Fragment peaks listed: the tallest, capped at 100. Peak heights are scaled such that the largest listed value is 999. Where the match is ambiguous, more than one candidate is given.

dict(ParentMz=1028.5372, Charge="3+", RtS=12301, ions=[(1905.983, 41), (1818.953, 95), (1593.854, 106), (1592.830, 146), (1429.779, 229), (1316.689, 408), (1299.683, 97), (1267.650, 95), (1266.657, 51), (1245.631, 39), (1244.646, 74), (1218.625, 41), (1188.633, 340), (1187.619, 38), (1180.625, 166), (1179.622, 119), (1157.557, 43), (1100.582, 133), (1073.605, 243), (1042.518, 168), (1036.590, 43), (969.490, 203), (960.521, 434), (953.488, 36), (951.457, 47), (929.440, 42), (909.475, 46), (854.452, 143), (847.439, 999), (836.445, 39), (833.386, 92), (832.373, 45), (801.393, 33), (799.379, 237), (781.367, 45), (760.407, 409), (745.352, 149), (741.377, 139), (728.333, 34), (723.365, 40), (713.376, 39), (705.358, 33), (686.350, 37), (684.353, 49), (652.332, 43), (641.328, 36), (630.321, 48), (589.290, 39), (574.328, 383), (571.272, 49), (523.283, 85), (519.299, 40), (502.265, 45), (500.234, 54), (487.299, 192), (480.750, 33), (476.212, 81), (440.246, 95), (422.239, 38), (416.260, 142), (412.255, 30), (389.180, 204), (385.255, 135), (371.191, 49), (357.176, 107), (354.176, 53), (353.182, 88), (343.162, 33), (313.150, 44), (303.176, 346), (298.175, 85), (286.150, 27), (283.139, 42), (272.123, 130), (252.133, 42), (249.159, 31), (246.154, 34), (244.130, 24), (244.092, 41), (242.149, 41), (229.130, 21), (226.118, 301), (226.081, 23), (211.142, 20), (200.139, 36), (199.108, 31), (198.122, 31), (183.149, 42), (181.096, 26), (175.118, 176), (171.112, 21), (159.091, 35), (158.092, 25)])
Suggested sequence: GLPTATEALDPISPQYLQDLISWSAIGAR
Assignment confidence: 99%
Calculated monoisotopic mass: 3082.5975 Da | Precursor mass error: -2.5 ppm | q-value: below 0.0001 | From protein: Phospho-2-dehydro-3-deoxyheptonate aldolase (PA1750, Q9I2Y7) | Residues: 138-166 | Neutral mass: 3082.590 Da
Interpreted peaks:
- 175.118: y1
- 246.154: y2
- 303.176: y3
- 416.260: y4
- 487.299: y5
- 574.328: y6
- 760.407: y7
- 847.439: y8
- 960.521: y9
- 1073.605: y10
- 1188.633: y11
- 1316.689: y12
- 1429.779: y13
- 1592.830: y14
- 909.475: y16 2+
- 171.112: b2
- 440.246: b5
- 741.377: b8
- 854.452: b9
- 969.490: b10
- 1179.622: b12
- 1266.657: b13
- 158.092: y1-NH3
- 229.130: y2-NH3
- 286.150: y3-NH3
- 422.239: b5-H2O
- 523.283: b6-H2O
- 652.332: b7-H2O
- 723.365: b8-H2O
- 836.445: b9-H2O
- 412.255: a5
- 713.376: a8
- 181.096: internal-PT-H2O
- 183.149: internal-LP-CO
- 198.122: internal-PQ-CO
- 199.108: internal-PT
- 211.142: internal-LP
- 226.118: internal-PQ
- 242.149: internal-LQ
- 244.092: internal-QD
- 298.175: internal-PIS
- 313.150: internal-SPQ
- 357.176: internal-LQD
- 371.191: internal-PTAT
- 389.180: internal-PQY
- 476.212: internal-SPQY
- 500.234: internal-PTATE
- 502.265: internal-PQYL
- 571.272: internal-PTATEA
- 630.321: internal-PQYLQ
- 686.350: internal-PISPQY
- 745.352: internal-PQYLQD
- 159.091: immonium W
- 1180.625: b12 isotope

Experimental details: Organism of origin: Pseudomonas aeruginosa PAO1. For digestion, trypsin was used. Data acquired on Q Exactive.